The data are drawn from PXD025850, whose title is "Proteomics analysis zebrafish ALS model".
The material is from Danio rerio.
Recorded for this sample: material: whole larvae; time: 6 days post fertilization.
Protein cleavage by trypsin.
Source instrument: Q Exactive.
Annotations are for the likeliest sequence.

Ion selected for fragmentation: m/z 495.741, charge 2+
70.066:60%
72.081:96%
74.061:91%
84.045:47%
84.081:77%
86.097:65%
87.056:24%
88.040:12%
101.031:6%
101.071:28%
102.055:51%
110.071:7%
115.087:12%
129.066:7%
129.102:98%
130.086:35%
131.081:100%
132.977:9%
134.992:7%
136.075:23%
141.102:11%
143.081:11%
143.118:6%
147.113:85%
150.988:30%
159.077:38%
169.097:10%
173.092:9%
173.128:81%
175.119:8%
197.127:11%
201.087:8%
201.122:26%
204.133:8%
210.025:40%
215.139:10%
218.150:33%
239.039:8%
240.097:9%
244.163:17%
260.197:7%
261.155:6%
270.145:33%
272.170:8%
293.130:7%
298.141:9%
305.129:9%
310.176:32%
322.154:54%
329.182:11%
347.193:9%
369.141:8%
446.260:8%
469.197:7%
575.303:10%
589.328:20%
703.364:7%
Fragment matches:
- imm V, 72.081
- imm E-H2O, 84.045
- imm K-NH3, 84.081
- imm Q, 101.071
- imm E, 102.055
- y1-H2O, 129.102
- y1-NH3, 130.086
- a2, 131.081
- y1, 147.113
- b2, 159.077
- y2-NH3, 201.122
- y2, 218.150
- y3-H2O, 329.182
- y3, 347.193
- y4, 446.260
- y5, 575.303
- y6, 703.364
Top candidate: SAEQEVEAK [0.99]
Molecular formula: C40H67N11O18 | Source protein: WD repeat-containing protein 75 (wdr75, Q7ZVR1) | Location: 140-148 | Protein's organism: Danio rerio | Neutral mass: 989.467 Da | Order taken from the database: S1-A2